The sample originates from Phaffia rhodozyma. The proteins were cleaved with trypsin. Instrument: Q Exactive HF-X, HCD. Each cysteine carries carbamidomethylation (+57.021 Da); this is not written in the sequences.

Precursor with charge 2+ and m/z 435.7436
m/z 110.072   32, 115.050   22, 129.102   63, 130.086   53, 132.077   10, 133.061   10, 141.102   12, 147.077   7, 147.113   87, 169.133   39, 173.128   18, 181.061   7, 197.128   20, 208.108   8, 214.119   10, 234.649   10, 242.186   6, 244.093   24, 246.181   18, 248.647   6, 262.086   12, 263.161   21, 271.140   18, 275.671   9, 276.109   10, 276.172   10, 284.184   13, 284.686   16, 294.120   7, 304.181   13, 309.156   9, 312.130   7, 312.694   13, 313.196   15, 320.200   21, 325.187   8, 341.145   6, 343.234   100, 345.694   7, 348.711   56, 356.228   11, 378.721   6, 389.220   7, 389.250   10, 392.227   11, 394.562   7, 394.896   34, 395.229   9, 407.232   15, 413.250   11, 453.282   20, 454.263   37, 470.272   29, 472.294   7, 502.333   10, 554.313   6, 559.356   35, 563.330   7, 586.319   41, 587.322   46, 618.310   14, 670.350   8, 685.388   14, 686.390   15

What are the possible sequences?
SSHGLK[+114.0429]K (0.99)

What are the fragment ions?
110.072: Imm-H, 129.102: y1-H2O, 130.086: y1-NH3, 147.077: a2, 147.113: y1, 294.120: b3-H2O, 312.130: b3, 348.711: y5 2+, 389.250: y2, 392.227: y6 2+, 413.250: internal GLK[+114.0429], 502.333: y3, 559.356: y4

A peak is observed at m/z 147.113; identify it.
Assignment for m/z 147.113: y1, i.e. the last residue (K), charge 1+.

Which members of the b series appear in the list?
b3.

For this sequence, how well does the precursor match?
Error +0.8 ppm vs. calculated m/z 435.7432.

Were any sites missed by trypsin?
None were missed.